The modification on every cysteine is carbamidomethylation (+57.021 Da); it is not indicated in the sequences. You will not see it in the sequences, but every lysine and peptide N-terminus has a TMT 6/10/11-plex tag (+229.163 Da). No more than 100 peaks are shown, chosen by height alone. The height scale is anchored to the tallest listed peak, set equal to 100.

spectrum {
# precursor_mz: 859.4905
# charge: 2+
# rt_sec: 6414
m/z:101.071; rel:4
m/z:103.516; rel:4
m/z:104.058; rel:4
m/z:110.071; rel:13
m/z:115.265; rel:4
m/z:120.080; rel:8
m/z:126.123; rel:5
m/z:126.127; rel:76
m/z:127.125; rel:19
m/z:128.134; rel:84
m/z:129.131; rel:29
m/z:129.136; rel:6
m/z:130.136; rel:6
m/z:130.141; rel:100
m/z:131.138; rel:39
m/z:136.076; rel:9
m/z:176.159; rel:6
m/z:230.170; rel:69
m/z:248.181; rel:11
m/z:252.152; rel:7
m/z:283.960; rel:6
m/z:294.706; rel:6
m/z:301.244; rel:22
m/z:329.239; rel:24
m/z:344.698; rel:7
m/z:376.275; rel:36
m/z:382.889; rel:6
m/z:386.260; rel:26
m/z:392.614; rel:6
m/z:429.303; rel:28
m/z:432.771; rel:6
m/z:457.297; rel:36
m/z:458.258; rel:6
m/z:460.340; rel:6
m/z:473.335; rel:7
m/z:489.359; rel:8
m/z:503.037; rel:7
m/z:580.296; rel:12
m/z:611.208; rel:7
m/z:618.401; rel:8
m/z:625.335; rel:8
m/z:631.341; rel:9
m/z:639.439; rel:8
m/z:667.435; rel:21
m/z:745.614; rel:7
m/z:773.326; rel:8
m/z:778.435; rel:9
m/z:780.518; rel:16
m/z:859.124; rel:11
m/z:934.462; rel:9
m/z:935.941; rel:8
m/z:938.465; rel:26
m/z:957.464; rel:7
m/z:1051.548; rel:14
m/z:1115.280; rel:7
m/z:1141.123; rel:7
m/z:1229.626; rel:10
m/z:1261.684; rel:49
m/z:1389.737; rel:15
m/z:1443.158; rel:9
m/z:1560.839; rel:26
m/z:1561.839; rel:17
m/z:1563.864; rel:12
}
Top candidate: VGAPLICCEIK (99%)
Mods: only the fixed ones
Theoretical neutral mass: 1716.9672 Da
Precursor mass error: -0.5 ppm
Share of listed intensity explained: 73%
Backbone bonds with an ion: 9 of 10
Observed mass: 1716.966 Da
Order taken from the database: P4-L5
Annotation: 376.275 (y1) | 489.359 (y2) | 618.401 (y3) | 778.435 (y4) | 938.465 (y5) | 1051.548 (y6) | 1261.684 (y8) | 631.341 (y8++) | 1389.737 (y10) | 329.239 (b1) | 386.260 (b2) | 457.297 (b3) | 667.435 (b5) | 780.518 (b6) | 1229.626 (b9) | 301.244 (a1) | 429.303 (a3) | 639.439 (a5) | 230.170 (whole tag) | 126.123 (tag reporter) | 126.127 (tag reporter) | 127.125 (tag reporter) | 128.134 (tag reporter) | 129.131 (tag reporter) | 129.136 (tag reporter) | 130.136 (tag reporter) | 130.141 (tag reporter) | 131.138 (tag reporter)

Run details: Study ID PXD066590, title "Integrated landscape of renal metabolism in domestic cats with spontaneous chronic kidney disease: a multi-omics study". The biological source of the sample is Felis catus. The proteins were cleaved with trypsin. Mass spectrometer used: Orbitrap Fusion Lumos.